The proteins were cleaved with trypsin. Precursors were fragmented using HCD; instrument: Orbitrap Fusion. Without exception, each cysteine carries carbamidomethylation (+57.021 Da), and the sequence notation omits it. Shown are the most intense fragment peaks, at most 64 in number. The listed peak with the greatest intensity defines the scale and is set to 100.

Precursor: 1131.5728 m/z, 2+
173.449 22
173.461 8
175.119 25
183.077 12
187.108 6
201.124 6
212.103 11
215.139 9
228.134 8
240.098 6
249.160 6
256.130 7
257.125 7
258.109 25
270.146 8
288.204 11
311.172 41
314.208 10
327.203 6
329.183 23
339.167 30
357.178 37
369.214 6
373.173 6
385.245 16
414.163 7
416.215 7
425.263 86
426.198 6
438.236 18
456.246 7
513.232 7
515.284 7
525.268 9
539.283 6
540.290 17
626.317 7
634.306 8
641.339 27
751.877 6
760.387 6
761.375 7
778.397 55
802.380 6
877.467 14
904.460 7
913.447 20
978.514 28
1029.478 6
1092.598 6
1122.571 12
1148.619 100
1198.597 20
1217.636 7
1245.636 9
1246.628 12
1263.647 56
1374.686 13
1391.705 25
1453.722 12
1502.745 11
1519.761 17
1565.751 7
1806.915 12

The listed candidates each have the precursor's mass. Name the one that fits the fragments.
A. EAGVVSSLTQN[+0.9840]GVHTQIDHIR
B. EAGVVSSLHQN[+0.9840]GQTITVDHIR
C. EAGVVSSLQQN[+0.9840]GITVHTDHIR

The answer is C.

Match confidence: 0.99
Assignments:
1148.619,y10
425.263,y3
1263.647,y11
778.397,y6
357.178,b4
339.167,b4-18
978.514,y8
641.339,y5
1391.705,y12
175.119,y1
258.109,b3
329.183,a4
438.236,b5-18
540.290,y4
1519.761,y13
877.467,y7
1374.686,y12-17
1246.628,y11-17
1122.571,precursor-18^2
183.077,b2-18
1806.915,y16
288.204,y2
1502.745,y13-17
314.208,int(ITV)
1245.636,y11-18
525.268,b6-18
215.139,int(IT)
228.134,int(AGV)
257.125,int(QQ)
416.215,int(SSLQ)
456.246,b5
761.375,y6-17
327.203,int(AGVV)
751.877,y13-17^2
760.387,y13^2
240.098,b3-18
187.108,int(VS)
201.124,int(SL)